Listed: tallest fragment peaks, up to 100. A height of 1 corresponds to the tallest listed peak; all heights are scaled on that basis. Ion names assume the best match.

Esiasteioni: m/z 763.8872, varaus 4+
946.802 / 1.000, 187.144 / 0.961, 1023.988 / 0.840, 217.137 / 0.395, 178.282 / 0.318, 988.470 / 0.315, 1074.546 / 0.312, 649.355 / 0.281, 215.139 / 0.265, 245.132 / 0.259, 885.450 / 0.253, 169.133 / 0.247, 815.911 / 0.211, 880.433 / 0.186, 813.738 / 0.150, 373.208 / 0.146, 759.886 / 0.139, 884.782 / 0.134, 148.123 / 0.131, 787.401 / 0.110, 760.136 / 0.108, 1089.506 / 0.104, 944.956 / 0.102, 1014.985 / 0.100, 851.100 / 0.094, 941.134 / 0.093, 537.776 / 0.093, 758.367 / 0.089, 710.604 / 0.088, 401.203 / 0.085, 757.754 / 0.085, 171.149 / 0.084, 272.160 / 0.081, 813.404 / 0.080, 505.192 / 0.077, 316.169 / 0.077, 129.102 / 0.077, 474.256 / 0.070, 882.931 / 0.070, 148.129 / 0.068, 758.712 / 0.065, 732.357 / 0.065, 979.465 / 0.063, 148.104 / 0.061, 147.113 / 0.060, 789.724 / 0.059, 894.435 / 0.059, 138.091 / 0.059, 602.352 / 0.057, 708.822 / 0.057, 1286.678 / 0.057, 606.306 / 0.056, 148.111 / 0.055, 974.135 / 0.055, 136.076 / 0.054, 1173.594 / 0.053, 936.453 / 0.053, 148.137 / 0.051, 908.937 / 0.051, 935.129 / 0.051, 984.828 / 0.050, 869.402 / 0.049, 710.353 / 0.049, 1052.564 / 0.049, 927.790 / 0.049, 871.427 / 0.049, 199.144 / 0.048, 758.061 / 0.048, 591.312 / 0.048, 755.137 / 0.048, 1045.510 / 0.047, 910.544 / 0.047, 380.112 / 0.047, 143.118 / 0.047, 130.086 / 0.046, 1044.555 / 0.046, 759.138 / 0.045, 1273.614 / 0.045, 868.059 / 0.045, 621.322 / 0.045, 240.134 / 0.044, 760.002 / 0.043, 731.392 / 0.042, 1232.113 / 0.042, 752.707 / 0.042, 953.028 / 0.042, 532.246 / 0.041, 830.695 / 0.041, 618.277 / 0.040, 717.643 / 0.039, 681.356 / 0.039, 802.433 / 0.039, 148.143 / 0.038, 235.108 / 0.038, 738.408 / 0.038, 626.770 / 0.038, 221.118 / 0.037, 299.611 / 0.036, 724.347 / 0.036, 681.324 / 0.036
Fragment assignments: 147.113 (y1 +K), 621.322 (y5), 1074.546 (y9), 537.776 (y9²⁺), 606.306 (y10²⁺ +H), 908.937 (y15²⁺), 789.724 (y20³⁺), 813.404 (y21³⁺ +A), 851.100 (y22³⁺ +I), 884.782 (y23³⁺ +T), 927.790 (y24³⁺ +E), 946.802 (y25³⁺ +G), 710.353 (y25⁴⁺), 215.139 (b2 +TL), 272.160 (b3 +G), 401.203 (b4 +E), 129.102 (y1-H2O), 130.086 (y1-NH3), 732.357 (y6-NH3), 187.144 (a2), 373.208 (a4), 136.076 (Y immonium), 710.604 (y25⁴⁺+i), 813.738 (y21³⁺+i)
Possible identities:
#1 TLGETIAGHEVKDYDVIHPLDQPFTEK (0.90)
Modifications: none
Precursor mass error: +0.2 ppm
Share of listed intensity explained: 36%
Backbone bonds with an ion: 11 of 26
Protein: Dihydroxy-acid dehydratase (ilvD, P51785)
Protein positions: 349-375
Protein's organism: Bacillus subtilis
Order not shown by the fragments: T1-L2, G8-K12, D13-I17, P19-Q22, P23-E26

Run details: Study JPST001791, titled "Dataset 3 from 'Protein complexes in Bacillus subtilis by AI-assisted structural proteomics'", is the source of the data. This one is from Bacillus subtilis subsp. subtilis str. 168. The sample: strain: 168; material: cells, soluble proteome; treatment: in-cell crosslinking with DSSO; extract: crosslinked peptides enriched by cation exchange and size exclusion chromatography. The sample was digested using trypsin. The instrument was Orbitrap Fusion Lumos.